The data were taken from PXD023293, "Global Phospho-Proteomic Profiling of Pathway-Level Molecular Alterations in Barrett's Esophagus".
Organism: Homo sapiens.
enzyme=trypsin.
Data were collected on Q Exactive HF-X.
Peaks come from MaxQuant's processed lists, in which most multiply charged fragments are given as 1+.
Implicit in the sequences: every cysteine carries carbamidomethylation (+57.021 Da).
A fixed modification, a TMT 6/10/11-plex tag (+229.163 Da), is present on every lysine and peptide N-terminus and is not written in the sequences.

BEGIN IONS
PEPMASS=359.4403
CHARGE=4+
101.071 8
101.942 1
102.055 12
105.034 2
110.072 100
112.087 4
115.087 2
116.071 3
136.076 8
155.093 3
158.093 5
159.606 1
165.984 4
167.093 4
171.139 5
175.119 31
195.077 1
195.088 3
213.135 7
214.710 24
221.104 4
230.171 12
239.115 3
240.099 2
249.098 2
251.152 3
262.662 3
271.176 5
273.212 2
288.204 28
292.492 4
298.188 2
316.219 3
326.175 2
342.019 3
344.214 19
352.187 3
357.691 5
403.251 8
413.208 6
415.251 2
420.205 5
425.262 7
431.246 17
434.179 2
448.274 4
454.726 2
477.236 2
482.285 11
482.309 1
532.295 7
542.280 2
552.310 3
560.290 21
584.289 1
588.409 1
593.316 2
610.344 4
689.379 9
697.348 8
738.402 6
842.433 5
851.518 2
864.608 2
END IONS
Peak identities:
101.071 imm. Q
102.055 imm. E
110.072 imm. H
112.087 imm. R-17
158.093 y1-17
167.093 int. GH-28
175.119 y1
195.088 int. GH
213.135 y3^2
230.171 whole tag
251.152 int. HL
271.176 y2-17
288.204 y2
292.492 y7^3
316.219 a1
344.214 b1
403.251 a2
413.208 b5^2
425.262 y3
431.246 b2
477.236 b6^2
482.285 y4
532.295 a3
542.280 b3-18
560.290 b3
593.316 y5-17
610.344 y5
697.348 b4
738.402 y6
Call: NSEHQQGHLR
How sure: very high, 99%
Lower-ranked matches: nothing close
PTMs: only the fixed ones | Molecular formula: C56[13C]4H96N21[15N]O19 | Error: -0.4 ppm | Share of listed intensity explained: 73% | Backbone bonds with an ion: 9 of 9 | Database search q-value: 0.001 | Protein: Meiosis regulator and mRNA stability factor 1 (MARF1, Q9Y4F3) | Location: 664-673 | Order not fixed by the main ion series: none